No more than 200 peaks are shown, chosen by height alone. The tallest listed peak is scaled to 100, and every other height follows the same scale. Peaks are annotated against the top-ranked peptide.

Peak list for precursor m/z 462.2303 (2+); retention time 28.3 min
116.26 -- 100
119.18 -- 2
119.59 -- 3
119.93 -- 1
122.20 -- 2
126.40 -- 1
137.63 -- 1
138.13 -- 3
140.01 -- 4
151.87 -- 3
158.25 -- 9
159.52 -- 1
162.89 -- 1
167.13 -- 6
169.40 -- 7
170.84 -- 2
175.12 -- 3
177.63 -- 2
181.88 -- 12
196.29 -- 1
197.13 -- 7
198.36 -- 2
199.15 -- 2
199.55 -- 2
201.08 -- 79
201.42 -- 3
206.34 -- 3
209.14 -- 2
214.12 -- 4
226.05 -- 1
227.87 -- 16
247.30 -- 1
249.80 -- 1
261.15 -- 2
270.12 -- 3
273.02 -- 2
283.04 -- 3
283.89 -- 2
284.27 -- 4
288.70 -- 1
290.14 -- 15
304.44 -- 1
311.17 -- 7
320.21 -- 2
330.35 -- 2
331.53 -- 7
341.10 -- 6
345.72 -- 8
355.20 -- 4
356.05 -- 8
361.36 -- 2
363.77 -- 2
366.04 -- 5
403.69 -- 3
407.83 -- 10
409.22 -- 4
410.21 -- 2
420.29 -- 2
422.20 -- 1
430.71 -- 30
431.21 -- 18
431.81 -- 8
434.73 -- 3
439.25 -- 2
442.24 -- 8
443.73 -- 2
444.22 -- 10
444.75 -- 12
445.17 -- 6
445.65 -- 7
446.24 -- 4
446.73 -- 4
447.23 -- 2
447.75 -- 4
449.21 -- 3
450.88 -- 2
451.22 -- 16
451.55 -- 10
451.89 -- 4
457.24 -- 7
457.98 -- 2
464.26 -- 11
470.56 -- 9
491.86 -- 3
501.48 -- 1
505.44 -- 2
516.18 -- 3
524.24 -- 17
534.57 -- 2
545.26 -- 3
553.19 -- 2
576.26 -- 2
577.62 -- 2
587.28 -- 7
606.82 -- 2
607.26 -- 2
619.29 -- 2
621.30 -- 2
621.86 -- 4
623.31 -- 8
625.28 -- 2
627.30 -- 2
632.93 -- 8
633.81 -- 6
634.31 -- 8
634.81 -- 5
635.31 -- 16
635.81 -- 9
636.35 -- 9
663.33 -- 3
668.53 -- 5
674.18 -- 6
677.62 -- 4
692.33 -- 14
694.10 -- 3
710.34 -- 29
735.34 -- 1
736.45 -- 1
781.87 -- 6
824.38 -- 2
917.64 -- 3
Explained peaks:
ion	m/z
y1	175.12
b2	214.12
y7-H2O++	403.69
y3	409.22
y4	524.24
y5	623.31
y6-H2O	692.33
y6	710.34
y7	824.38
Match: VNSVDSFR
ID confidence: very likely, 90%
Other possibilities: nothing close
Modified residues: none
Molecular formula: C39H62N12O14
Monoisotopic mass: 922.4508 Da
Cleavages seen: 6 of 7
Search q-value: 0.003
Cleavage: one end was not made by the enzyme

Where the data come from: This sample is of Bombyx mori origin. Proteolysis: trypsin. Mass spectrometer: LTQ Orbitrap.